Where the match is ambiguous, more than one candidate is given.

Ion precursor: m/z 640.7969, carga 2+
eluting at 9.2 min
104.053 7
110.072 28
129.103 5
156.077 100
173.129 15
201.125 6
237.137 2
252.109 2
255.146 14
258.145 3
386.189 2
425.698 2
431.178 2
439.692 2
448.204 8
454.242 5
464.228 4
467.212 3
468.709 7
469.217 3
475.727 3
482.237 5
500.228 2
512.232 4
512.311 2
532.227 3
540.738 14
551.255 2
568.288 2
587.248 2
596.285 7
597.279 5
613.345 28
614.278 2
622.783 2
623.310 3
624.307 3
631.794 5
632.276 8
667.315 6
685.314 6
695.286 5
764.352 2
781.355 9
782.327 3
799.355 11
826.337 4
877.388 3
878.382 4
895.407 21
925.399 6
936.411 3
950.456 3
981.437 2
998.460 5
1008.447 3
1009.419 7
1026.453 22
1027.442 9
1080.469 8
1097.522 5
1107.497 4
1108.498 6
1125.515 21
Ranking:
#1 SLGSHNANNMVH: confident
Error: +5.1 ppm | Intensity explained: 81% | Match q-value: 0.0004 | Protein: Small ribosomal subunit protein uS5 (rpsE, A0A1M6G9G6) | Position in protein: 127-138 | Precursor neutral mass: 1279.579 Da | Stretches of unproven order: none
Fragment annotation: imm M 104.053 | imm H 110.072 | y1+ 156.077 | a2+ 173.129 | b2+ 201.125 | y2-H2O+ 237.137 | internal HN 252.109 | y2+ 255.146 | b3+ 258.145 | y3+ 386.189 | b9-NH3++ 439.692 | b9++ 448.204 | a5+ 454.242 | b5-H2O+ 464.228 | y8++ 468.709 | b5+ 482.237 | y4+ 500.228 | y9++ 512.232 | y10-NH3++ 532.227 | y10++ 540.738 | a6+ 568.288 | b6+ 596.285 | y11++ 597.279 | y5+ 614.278 | p-H2O++ 631.794 | p-NH3++ 632.276 | b7+ 667.315 | y6+ 685.314 | b8+ 781.355 | y7-NH3+ 782.327 | y7+ 799.355 | b9-H2O+ 877.388 | b9-NH3+ 878.382 | b9+ 895.407 | y8+ 936.411 | b10-H2O+ 1008.447 | b10-NH3+ 1009.419 | b10+ 1026.453 | y10+ 1080.469 | a11+ 1097.522 | b11-H2O+ 1107.497 | b11-NH3+ 1108.498 | b11+ 1125.515

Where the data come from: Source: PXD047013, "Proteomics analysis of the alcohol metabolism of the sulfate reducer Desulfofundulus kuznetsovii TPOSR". The analysed material came from Desulfofundulus sp. TPOSR. Recorded for this sample: strain: TPOSR (DSM 110707); genome: GCF_011393055.1; material: cells; time: mid-exponential phase. Digest: trypsin. How were the spectra acquired? On Orbitrap Exploris 480, using HCD.